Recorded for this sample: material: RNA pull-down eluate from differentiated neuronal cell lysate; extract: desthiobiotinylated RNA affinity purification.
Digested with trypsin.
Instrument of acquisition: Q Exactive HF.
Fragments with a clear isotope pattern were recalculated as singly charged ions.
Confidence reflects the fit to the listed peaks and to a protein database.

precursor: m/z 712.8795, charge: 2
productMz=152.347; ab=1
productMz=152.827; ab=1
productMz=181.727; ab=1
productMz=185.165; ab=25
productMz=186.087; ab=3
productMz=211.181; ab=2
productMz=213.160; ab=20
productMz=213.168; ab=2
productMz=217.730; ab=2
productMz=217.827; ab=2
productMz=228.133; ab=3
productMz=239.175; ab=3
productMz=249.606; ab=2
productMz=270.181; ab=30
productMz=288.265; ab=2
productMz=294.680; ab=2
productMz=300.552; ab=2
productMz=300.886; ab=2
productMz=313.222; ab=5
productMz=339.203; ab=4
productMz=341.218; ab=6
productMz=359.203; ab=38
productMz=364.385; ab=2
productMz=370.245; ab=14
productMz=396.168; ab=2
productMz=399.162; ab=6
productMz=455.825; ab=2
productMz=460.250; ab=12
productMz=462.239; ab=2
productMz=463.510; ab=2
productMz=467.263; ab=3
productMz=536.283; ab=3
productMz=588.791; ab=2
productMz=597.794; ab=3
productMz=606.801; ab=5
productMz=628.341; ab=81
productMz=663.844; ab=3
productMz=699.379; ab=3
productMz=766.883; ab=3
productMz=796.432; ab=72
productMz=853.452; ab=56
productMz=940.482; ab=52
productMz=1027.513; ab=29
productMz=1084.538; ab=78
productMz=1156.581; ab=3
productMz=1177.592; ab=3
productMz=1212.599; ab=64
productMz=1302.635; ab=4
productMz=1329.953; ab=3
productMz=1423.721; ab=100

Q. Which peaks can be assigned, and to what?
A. 359.203 y3 | 460.250 y4 | 628.341 y6 | 699.379 y7 | 796.432 y8 | 853.452 y9 | 940.482 y10 | 1027.513 y11 | 1084.538 y12 | 1212.599 y14 | 606.801 y14²⁺ | 213.160 b2 | 270.181 b3 | 341.218 b4 | 597.794 y14-H2O²⁺ | 467.263 b6-H2O | 185.165 a2 | 313.222 a4 | 186.087 internal GAG

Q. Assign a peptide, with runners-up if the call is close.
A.
1. VLGAGSSGPAPATPSR | firm

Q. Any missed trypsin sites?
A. Missed sites: 0.

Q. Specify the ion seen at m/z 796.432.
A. That peak, m/z 796.432, is y8: the last 8 residues (PAPATPSR), charge 1+.